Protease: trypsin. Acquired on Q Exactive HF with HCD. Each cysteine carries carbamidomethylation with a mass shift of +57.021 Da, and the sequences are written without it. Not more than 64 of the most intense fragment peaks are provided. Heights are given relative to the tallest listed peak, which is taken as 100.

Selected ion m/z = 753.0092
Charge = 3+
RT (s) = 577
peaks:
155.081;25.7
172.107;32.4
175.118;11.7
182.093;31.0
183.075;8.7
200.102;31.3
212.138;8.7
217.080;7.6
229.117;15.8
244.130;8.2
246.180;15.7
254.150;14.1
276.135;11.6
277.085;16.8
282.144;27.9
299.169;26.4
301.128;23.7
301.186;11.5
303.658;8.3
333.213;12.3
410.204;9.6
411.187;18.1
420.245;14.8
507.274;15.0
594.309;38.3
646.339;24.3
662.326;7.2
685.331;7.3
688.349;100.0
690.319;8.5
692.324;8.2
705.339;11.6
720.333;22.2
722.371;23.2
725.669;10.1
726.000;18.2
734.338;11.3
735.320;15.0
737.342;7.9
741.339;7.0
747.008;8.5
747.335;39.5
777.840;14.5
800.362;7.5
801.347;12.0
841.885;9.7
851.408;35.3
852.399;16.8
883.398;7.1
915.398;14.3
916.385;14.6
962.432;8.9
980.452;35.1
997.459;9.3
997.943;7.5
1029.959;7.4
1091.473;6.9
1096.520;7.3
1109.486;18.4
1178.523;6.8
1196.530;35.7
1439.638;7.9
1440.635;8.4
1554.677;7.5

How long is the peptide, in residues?
The peptide has 20 residues.

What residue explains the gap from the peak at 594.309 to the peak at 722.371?
The gap amounts to 128.062; the matching residue is glutamine (Q) at residue mass 128.059.

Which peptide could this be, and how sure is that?
QAVEM[Oxidation]KN[Deamidated]DKSEEEQSSSSVK (prob. 0.95)

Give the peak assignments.
246.180 y(2) +VK | 333.213 y(3) +S | 420.245 y(4) +S | 507.274 y(5) +S | 594.309 y(6) +S | 722.371 y(7) +Q | 851.408 y(8) +E | 980.452 y(9) +E | 1109.486 y(10) +E | 1196.530 y(11) +S | 1439.638 y(13) +DK | 720.333 y(13)²⁺ | 1554.677 y(14) +N[Deamidated] | 777.840 y(14)²⁺ | 841.885 y(15)²⁺ +K | 915.398 y(16)²⁺ +M[Oxidation] | 200.102 b(2) +QA | 299.169 b(3) +V | 705.339 y(7)-NH3 | 962.432 y(9)-H2O | 1091.473 y(10)-H2O | 1178.523 y(11)-H2O | 182.093 b(2)-H2O | 183.075 b(2)-NH3 | 282.144 b(3)-NH3 | 410.204 b(4)-H2O | 411.187 b(4)-NH3 | 685.331 b(6)-H2O | 800.362 b(7)-H2O | 801.347 b(7)-NH3 | 916.385 b(8)-NH3 | 172.107 a(2) | 747.008 prec-H2O³⁺ | 747.335 prec-NH3³⁺ | 217.080 internal-SE | 229.117 internal-VE | 244.130 internal-KN[Deamidated] | 276.135 internal-M[Oxidation]K | 277.085 internal-EM[Oxidation] | 1440.635 y(13)+i

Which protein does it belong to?
Heterogeneous nuclear ribonucleoproteins C1/C2 (HNRNPC, P07910, Homo sapiens), residues 224 to 243.

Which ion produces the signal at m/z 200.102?
m/z 200.102 is assigned as b(2), that is, the first 2 residues (QA), charge 1+.

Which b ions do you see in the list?
b2 and b3.